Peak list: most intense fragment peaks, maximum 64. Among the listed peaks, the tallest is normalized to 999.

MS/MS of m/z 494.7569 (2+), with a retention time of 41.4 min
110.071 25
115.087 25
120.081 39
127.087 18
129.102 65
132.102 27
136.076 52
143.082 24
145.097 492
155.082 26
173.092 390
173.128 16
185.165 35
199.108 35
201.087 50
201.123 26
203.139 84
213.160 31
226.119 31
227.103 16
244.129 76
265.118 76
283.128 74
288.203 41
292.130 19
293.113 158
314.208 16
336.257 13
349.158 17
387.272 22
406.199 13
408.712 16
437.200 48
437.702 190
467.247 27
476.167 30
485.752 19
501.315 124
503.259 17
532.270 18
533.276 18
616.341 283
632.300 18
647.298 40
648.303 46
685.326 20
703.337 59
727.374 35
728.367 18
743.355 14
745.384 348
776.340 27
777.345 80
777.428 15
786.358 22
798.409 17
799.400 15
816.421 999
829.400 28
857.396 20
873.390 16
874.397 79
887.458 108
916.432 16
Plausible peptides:
1. TAAEDNVRL [99%]
Modifications: none
Formula: C40H69N13O16
Theoretical neutral mass: 987.4985 Da
Precursor mass error: +0.7 ppm
Explained intensity: 65%
Protein: FYVE and coiled-coil domain-containing protein 1 (FYCO1, Q9BQS8)
Organism: Homo sapiens
Observed mass: 987.499 Da
Marked peaks: int(AA-CO) at 115.087 | y1+ at 132.102 | int(AA) at 143.082 | a2+ at 145.097 | b2-H2O+ at 155.082 | b2+ at 173.092 | int(AE) at 201.087 | b3-H2O+ at 226.119 | b3+ at 244.129 | y2+ at 288.203 | y3+ at 387.272 | y7++ at 408.712 | prec-H2O++ at 485.752 | y4+ at 501.315 | y5+ at 616.341 | y6-H2O+ at 727.374 | y6+ at 745.384 | y7-H2O+ at 798.409 | y7-NH3+ at 799.400 | y7+ at 816.421 | y8+ at 887.458

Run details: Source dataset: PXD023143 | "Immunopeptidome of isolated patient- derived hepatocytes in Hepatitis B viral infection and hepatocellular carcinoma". Sample: Homo sapiens. Experimental condition: extract: HLA-I bound peptides (immunoprecipitation). The peptides were analyzed without enzymatic digestion. Measured on Orbitrap Fusion Lumos (HCD).